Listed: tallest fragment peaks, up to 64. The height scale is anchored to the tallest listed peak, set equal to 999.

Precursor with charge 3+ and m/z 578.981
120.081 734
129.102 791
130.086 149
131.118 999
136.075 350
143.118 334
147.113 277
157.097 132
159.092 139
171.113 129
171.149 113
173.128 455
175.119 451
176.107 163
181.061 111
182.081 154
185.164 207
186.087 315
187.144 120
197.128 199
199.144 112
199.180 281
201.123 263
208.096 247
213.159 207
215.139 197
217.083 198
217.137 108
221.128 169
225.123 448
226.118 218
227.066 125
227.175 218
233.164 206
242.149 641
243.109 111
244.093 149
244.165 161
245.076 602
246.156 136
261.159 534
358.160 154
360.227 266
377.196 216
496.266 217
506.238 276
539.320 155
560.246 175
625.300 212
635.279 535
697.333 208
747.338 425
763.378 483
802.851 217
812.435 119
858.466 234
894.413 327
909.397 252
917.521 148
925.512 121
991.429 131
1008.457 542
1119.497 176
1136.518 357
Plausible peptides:
1) KALPQIC[Carboxymethyl]LLSNPHSR (confidence 90%)
Formula: C75H127N23O22S
Calculated monoisotopic mass: 1733.9247 Da
Matched intensity: 11%
From protein: Ephexin-1 (NGEF, F6WDT5)
Location: 231-245
Precursor neutral mass: 1733.921 Da
What each peak is: y1 (175.12); b4-NH3++ (197.13); b5-NH3++ (261.16); y4 (496.27); y6 (697.33); b7 (812.44); b8 (925.51)
Further peaks fit a co-eluting peptide: LQDEIQNMKEEMAR (3+), giving b2 (242.15); y2 (246.16); y3 (377.20); y4 (506.24); y5 (635.28); y6 (763.38); y7 (894.41); y8 (1008.46); y9 (1136.52)

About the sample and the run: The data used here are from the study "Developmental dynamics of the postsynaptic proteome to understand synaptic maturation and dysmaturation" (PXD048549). Species in the dataset: Callithrix jacchus and Mus musculus. The protein sample was treated with trypsin for digestion. Mass spectrometer Q Exactive HF-X, fragmentation HCD.